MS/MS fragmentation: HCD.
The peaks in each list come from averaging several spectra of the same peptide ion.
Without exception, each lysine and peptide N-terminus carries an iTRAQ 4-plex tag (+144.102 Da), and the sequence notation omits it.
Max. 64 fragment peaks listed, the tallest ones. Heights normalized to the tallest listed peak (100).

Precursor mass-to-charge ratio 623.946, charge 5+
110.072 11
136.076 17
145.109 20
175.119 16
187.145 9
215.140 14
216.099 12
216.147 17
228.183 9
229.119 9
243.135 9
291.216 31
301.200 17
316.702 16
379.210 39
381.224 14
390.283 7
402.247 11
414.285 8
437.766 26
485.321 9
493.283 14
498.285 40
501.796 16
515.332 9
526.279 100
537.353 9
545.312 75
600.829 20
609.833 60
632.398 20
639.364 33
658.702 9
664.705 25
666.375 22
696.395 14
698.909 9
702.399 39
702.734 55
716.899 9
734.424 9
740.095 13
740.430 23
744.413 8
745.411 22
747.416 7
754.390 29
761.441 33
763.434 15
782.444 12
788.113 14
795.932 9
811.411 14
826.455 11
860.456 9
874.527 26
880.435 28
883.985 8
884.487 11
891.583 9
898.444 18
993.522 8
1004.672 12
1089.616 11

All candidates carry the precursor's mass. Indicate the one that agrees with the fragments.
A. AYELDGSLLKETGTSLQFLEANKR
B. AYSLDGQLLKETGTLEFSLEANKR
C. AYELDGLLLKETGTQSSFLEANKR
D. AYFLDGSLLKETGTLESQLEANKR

The answer is D, AYFLDGSLLKETGTLESQLEANKR. Matched b and y ion counts: 13 for A, 9 for B, 9 for C and 30 for D.

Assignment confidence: firm, 99%
Identified fragments: immonium Y (136.076) | intact tag (145.109) | y1 (175.119) | internal-TL-CO (187.145) | internal-TL (215.140) | internal-SQ (216.099) | b1 (216.147) | internal-LD (229.119) | internal-LE (243.135) | y4^2+ (316.702) | b2 (379.210) | y5^2+ (381.224) | internal-KE (402.247) | y6^2+ (437.766) | y7-NH3^2+ (493.283) | a3 (498.285) | y7^2+ (501.796) | internal-LKE (515.332) | b3 (526.279) | y8^2+ (545.312) | y9-H2O^2+ (600.829) | y9^2+ (609.833) | y4 (632.398) | b4 (639.364) | y15^3+ (664.705) | y10^2+ (666.375) | b10^2+ (698.909) | y16^3+ (702.399) | y16^3+ isotope (702.734) | y11^2+ (716.899) | y17^3+ (740.095) | y17^3+ isotope (740.430) | y5-NH3 (744.413) | y12^2+ (745.411) | b5 (754.390) | y5 (761.441) | b11^2+ (763.434) | y19^3+ (788.113) | y13^2+ (795.932) | b6 (811.411) | y20^3+ (826.455) | y14^2+ (860.456) | y6 (874.527) | b7-H2O (880.435) | b14-H2O^2+ (883.985) | b14-H2O^2+ isotope (884.487) | b7 (898.444) | b8-H2O (993.522) | y8 (1089.616)